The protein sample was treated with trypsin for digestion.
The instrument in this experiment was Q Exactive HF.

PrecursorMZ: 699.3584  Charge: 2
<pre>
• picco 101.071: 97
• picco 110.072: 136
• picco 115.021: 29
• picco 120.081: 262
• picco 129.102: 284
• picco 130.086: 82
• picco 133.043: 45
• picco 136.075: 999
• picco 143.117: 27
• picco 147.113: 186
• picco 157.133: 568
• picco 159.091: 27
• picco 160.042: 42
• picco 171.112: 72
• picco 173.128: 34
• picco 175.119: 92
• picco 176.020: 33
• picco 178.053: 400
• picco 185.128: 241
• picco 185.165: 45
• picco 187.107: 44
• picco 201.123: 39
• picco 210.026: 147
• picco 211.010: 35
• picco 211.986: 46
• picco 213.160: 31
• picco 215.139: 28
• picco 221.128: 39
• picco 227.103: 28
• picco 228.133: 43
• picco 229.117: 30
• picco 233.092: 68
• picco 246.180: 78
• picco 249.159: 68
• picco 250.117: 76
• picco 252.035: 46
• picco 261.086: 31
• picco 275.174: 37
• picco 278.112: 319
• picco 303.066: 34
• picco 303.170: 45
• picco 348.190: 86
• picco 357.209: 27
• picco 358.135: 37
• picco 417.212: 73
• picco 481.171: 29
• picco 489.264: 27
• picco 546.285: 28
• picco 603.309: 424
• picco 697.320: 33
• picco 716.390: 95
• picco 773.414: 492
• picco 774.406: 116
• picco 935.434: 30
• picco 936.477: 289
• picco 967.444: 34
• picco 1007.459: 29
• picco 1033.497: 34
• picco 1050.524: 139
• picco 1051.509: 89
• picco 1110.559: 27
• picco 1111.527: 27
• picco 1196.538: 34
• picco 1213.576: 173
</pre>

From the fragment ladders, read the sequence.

Since the precursor at m/z 699.3584 has charge 2+, its neutral mass is 1396.702 Da.

Start at 19.018 (water plus a proton) and follow the y series from the C-terminus:
y1 147.113: +128.095 = K
y2 246.180: +99.067 = V
y4 489.264: +243.084 = a gap, perhaps D + Q, or E + N, or G + W
y5 546.285: +57.021 = G
y6 603.309: +57.024 = G
y7 716.390: +113.081 = L/I
y8 773.414: +57.024 = G
y9 936.477: +163.063 = Y
y10 1050.524: +114.047 = N
y11 1213.576: +163.052 = Y
Going from the last y ion to the whole peptide (MH+): 184.13 = a gap, perhaps A + L/I

b series from the N-terminal end, starting value H+ (1.007):
b2 185.128: +184.121 = a gap, perhaps A + L/I
b3 348.190: +163.062 = Y

The steps fix (184.121 Da)YNYGLGG(243.084 Da)VK, where a mass stands for residues that they leave open. Leu and Ile weigh the same, so both are written L.

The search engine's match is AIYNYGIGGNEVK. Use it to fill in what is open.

184.121 = AI (calculated 184.121)
243.084 = NE (calculated 243.086)
Total: 1396.699 Da calculated, 1396.702 Da from the precursor.

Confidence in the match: 0.99
Labelled peaks:
y1 147.113
y2 246.180
y4 489.264
y5 546.285
y6 603.309
y7 716.390
y8 773.414
y9 936.477
y10 1050.524
y11 1213.576
b2 185.128
b3 348.190
y1-H2O 129.102
y1-NH3 130.086
y3-H2O 357.209
y10-NH3 1033.497
a2 157.133
internal GI-CO 143.117
internal GI 171.112
internal EV-CO 201.123
internal GIG 228.133
internal EV 229.117
internal YN-CO 250.117
internal YN 278.112
internal GGNE 358.135
imm(Y) 136.075